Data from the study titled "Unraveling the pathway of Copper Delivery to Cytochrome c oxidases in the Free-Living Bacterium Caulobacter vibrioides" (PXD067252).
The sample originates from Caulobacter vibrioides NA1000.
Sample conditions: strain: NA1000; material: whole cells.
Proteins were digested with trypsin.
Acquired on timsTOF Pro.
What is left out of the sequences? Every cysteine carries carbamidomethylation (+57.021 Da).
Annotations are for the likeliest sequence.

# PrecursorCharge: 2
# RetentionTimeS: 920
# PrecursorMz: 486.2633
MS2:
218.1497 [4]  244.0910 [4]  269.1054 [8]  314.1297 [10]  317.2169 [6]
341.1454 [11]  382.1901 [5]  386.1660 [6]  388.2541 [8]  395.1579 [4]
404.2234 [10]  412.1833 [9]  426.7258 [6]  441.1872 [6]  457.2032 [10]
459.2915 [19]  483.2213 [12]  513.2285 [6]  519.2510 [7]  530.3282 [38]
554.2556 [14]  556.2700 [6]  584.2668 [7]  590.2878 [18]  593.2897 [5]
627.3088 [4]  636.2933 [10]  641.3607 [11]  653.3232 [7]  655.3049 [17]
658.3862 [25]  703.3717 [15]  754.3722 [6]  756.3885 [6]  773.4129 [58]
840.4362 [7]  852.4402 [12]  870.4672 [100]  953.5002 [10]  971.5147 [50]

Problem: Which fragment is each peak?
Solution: [(218.15, "y2"), (317.22, "y3"), (388.25, "y4"), (459.29, "y5"), (530.33, "y6"), (658.39, "y7"), (773.41, "y8"), (870.47, "y9"), (314.13, "b3"), (513.23, "b5"), (584.27, "b6"), (655.30, "b7"), (754.37, "b8"), (641.36, "y7-17"), (756.39, "y8-17"), (426.73, "y9-18^2"), (556.27, "a6"), (627.31, "a7"), (971.51, "parent"), (244.09, "internal DQ"), (341.15, "internal PDQ"), (386.17, "internal DQAA"), (412.18, "internal PDQA"), (483.22, "internal PDQAA"), (554.26, "internal PDQAAA")]

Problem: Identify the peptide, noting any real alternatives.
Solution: TPDQAAAVAK
Confidence: firm
Lower-ranked matches: nothing close

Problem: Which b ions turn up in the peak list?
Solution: b3, b5, b6, b7 and b8.

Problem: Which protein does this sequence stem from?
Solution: Tryptophan synthase alpha chain (trpA, B8H661), residues 218 to 227.

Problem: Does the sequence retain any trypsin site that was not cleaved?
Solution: None.